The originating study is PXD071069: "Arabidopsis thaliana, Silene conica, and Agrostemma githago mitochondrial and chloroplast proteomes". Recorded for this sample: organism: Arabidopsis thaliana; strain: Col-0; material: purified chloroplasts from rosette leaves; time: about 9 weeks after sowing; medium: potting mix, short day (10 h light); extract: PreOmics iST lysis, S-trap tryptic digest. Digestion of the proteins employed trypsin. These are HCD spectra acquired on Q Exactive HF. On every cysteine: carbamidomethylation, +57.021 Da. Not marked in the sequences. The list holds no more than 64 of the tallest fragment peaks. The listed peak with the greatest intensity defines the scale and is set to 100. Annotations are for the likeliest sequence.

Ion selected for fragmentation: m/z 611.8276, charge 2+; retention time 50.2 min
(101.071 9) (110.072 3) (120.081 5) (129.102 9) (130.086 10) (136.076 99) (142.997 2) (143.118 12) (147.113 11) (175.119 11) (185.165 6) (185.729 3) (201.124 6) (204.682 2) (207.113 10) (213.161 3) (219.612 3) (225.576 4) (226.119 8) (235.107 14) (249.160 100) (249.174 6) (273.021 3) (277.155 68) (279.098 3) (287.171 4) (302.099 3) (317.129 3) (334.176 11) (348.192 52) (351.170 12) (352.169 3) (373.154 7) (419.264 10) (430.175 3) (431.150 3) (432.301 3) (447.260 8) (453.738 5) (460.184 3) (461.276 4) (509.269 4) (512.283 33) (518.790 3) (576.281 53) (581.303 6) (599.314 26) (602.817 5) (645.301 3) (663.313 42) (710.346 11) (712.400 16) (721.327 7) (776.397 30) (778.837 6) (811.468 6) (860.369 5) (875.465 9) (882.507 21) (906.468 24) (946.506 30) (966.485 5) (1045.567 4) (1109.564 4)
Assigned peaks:
* 147.113 = y1
* 351.170 = y3
* 576.281 = y5
* 663.313 = y6
* 776.397 = y7
* 875.465 = y8
* 946.506 = y9
* 1109.564 = y10
* 277.155 = b2
* 348.192 = b3
* 447.260 = b4
* 129.102 = y1-H2O
* 130.086 = y1-NH3
* 287.171 = y3-CH4SO
* 512.283 = y5-CH4SO
* 599.314 = y6-CH4SO
* 645.301 = y6-H2O
* 712.400 = y7-CH4SO
* 811.468 = y8-CH4SO
* 882.507 = y9-CH4SO
* 1045.567 = y10-CH4SO
* 249.160 = a2
* 419.264 = a4
* 185.165 = internal VI-CO
* 201.124 = internal IS
* 207.113 = internal YA-CO
* 213.161 = internal VI
* 226.119 = internal PQ
* 235.107 = internal YA
* 334.176 = internal YAV
* 373.154 = internal PQM(ox)
* 430.175 = internal PQM(ox)G
* 460.184 = internal SPQM(ox)
* 101.071 = Imm-Q
* 136.076 = Imm-Y
Candidate sequences:
  IYAVISPQM(ox)GK - 0.99
Monoisotopic mass: 1221.6427 Da | Error: -1.7 ppm | Matched intensity: 82% | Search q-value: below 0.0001